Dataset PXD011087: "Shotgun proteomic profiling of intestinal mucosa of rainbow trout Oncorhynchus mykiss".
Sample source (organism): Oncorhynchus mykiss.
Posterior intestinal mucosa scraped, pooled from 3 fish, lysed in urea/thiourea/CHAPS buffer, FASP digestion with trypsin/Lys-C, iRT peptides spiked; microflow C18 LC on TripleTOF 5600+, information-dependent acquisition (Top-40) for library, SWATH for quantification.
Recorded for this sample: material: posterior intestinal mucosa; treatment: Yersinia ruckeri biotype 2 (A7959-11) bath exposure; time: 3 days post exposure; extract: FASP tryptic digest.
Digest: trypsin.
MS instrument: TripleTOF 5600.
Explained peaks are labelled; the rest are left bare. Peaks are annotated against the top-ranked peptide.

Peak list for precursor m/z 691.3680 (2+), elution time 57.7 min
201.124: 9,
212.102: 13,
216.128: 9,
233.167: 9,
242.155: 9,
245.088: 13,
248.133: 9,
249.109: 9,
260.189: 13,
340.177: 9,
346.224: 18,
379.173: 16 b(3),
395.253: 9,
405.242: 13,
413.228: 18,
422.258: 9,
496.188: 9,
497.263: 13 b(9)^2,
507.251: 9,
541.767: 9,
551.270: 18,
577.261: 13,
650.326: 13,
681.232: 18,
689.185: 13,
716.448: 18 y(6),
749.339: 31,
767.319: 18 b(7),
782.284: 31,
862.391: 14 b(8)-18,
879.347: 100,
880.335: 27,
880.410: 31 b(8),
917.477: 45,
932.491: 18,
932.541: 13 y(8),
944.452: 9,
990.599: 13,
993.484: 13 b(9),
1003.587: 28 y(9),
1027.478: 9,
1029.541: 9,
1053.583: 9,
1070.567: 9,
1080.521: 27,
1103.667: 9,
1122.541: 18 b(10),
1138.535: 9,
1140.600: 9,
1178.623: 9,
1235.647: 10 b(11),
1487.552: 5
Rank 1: (ac)-AQHATDTLLELK (confident, 99%)
Calculated monoisotopic mass: 1380.7249 Da; Explained intensity: 23%; Bond coverage: 8 of 11; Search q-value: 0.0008; Observed mass: 1380.721 Da; Order taken from the database: A1-H3, T5-D6